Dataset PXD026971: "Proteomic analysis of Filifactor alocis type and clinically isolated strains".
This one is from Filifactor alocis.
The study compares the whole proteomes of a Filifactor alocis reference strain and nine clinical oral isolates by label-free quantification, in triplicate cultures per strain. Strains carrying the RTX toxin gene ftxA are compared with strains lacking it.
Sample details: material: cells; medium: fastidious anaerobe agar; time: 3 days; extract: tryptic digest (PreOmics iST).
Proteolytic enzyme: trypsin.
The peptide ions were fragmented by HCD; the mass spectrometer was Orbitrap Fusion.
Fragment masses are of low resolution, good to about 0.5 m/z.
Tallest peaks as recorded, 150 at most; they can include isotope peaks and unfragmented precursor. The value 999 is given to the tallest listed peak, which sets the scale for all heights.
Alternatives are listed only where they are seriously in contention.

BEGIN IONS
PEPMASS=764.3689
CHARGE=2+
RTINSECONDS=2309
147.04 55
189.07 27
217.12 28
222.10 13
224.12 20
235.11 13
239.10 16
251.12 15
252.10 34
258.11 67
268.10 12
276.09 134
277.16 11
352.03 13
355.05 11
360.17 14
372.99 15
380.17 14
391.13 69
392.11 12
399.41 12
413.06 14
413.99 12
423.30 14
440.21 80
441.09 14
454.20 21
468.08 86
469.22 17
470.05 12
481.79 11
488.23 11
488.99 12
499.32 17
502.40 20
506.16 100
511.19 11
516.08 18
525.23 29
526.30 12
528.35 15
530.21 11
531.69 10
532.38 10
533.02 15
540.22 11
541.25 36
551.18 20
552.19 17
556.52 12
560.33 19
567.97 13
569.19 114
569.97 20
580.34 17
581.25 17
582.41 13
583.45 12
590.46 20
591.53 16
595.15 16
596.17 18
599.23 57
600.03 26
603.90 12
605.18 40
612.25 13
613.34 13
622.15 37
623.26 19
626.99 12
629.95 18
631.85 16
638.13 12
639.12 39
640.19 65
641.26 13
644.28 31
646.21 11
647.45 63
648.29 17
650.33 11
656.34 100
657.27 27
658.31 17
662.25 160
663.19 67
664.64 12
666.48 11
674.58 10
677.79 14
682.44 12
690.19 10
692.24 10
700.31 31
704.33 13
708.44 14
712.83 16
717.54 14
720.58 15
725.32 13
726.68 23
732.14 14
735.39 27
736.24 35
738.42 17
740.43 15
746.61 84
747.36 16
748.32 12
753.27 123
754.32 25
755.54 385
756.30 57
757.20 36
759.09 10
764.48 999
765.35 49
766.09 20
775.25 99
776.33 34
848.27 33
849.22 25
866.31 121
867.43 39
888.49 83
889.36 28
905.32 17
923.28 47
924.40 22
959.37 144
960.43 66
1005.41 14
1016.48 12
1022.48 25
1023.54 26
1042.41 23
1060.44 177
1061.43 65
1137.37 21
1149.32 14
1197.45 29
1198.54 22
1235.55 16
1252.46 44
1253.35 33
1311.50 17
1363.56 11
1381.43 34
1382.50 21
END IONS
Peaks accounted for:
147.04,y1
189.07,a2
258.11,y2-H2O
276.09,y2
391.13,y3
392.11,y3 isotope
440.21,a4
468.08,b4
469.22,b4 isotope
506.16,y4
541.25,a5
551.18,b5-H2O
569.19,b5
599.23,y11^2
605.18,y5
612.25,a6
622.15,b6-H2O
640.19,b6
641.26,b6 isotope
647.45,y12-H2O^2
656.34,y12^2
662.25,y6
663.19,y6 isotope
736.24,b7-NH3
753.27,b7
754.32,b7 isotope
755.54,parent-H2O^2
775.25,y7
776.33,y7 isotope
848.27,b8-H2O
866.31,b8
867.43,b8 isotope
888.49,y8
889.36,y8 isotope
923.28,b9
924.40,b9 isotope
959.37,y9
960.43,y9 isotope
1005.41,b10-NH3
1022.48,b10
1060.44,y10
1061.43,y10 isotope
1197.45,y11
1198.54,y11 isotope
1235.55,b12-NH3
1252.46,b12
1253.35,b12 isotope
1311.50,y12
1363.56,b13-H2O
1381.43,b13
1382.50,b13 isotope
Suggested sequence: SENHTALIGVDDEK
Confidence in the match: 0.99
Modifications: none
Elemental formula: C63H102N18O26
Error: +1.3 ppm
Share of listed intensity explained: 54%
Backbone bonds with an ion: 12 of 13
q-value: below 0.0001
Species: Filifactor alocis
Neutral mass: 1526.723 Da
Order not shown by the fragments: S1-E2